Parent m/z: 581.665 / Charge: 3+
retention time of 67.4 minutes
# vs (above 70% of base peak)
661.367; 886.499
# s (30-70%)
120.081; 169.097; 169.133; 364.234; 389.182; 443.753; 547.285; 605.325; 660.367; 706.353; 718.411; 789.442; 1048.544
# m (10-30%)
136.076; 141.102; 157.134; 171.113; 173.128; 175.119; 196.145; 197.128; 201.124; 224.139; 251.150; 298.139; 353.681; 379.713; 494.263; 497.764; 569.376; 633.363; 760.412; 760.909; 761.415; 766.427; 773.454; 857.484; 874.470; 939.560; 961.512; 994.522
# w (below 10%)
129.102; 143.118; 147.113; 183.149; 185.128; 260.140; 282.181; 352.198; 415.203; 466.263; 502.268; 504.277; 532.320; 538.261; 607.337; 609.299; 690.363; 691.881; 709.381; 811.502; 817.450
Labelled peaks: 175.119 [y1 +R]; 504.277 [y4 +ETV]; 605.325 [y5 +T]; 718.411 [y6 +I]; 789.442 [y7 +A]; 886.499 [y8 +P]; 443.753 [y8^2]; 251.150 [b2 +LH]; 364.234 [b3 +L]; 532.320 [b5 +PA]; 661.367 [b6 +E]; 379.713 [b7^2 +P]; 857.484 [b8 +V]; 282.181 [internal-LPA]; 298.139 [internal-PAE]; 494.263 [internal-PAEPV]
Likeliest peptide: LHLPAEPVPAITETVR [very strong, 99%]
Mods: none; Elemental formula: C79H131N21O23; Share of listed intensity explained: 40%; Bond coverage: 11 of 15; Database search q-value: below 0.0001; Organism: Paracoccus denitrificans; Order taken from the database: L1-H2, P4-A5, E13-V15

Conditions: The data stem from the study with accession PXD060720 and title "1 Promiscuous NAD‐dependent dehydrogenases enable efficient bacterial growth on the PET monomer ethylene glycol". The sample was taken from Paracoccus denitrificans SD1. Sample conditions: material: cells. Digestion of the proteins employed trypsin. Fragment spectra were generated by HCD and measured on Orbitrap Exploris 480.